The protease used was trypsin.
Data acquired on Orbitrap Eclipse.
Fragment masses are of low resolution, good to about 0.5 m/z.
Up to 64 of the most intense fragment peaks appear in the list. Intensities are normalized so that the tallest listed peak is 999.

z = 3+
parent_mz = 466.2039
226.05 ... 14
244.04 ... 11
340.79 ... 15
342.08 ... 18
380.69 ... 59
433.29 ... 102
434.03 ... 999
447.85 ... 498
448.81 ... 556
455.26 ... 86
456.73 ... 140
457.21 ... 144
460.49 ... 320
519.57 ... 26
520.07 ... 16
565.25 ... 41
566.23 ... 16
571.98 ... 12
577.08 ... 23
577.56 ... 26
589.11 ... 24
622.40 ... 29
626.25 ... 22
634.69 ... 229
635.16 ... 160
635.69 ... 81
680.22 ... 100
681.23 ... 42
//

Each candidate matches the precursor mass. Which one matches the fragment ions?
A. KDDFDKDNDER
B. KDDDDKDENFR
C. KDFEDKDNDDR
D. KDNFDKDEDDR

B.

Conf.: firm, 99%
Fragment ions:
- precursor-H2O³⁺, 460.49
- y10²⁺, 634.69
- b4-NH3, 457.21
- y5, 680.22
- y5 M+1, 681.23
- y4, 565.25
- y9²⁺, 577.56
- y8²⁺, 519.57
- b5, 589.11
- y4 M+1, 566.23